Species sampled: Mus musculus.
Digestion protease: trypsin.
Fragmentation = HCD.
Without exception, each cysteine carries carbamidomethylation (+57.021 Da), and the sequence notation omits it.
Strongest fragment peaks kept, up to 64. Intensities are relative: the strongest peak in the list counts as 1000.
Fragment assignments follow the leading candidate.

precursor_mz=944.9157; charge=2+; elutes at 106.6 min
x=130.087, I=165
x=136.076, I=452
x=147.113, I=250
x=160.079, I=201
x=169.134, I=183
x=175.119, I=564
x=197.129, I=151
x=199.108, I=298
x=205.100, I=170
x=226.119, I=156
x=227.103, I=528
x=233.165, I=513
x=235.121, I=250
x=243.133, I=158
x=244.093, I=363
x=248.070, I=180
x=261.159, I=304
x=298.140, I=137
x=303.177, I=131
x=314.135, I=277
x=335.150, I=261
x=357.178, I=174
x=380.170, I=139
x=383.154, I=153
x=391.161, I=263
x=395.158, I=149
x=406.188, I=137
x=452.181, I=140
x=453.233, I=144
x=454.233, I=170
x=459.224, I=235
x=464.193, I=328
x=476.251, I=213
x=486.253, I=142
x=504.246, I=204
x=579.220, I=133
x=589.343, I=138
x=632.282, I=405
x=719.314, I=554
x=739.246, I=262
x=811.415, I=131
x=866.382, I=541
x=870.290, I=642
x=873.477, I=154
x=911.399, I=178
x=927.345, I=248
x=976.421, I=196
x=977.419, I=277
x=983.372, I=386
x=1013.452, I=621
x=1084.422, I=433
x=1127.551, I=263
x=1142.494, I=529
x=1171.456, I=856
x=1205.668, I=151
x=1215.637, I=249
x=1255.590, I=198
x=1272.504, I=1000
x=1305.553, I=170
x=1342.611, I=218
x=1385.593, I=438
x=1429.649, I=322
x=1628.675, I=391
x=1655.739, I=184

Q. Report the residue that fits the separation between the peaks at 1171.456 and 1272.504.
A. The residue mass of threonine (T) is 101.048, which matches the gap of 101.048.

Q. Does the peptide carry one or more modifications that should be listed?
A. No, none to report.

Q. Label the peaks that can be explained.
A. 1272.504 is y10, 1171.456 is y9, 870.290 is y6, 175.119 is y1, 233.165 is a2, 1385.593 is y11, 1084.422 is y8, 1628.675 is y14, 983.372 is y7, 244.093 is internal-GGE, 464.193 is y3, 261.159 is b2, 391.161 is internal-FGGE, 739.246 is y5, 335.150 is y2, 476.251 is a5, 504.246 is b5, 357.178 is internal-GGEL, 579.220 is y4

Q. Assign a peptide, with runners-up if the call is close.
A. IFGGELTSTIMCDECR
Chance of being right: 99%

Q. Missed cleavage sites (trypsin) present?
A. No site was missed.

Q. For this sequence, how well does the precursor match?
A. Using the theoretical m/z of 944.9155, one obtains an error of +0.2 ppm.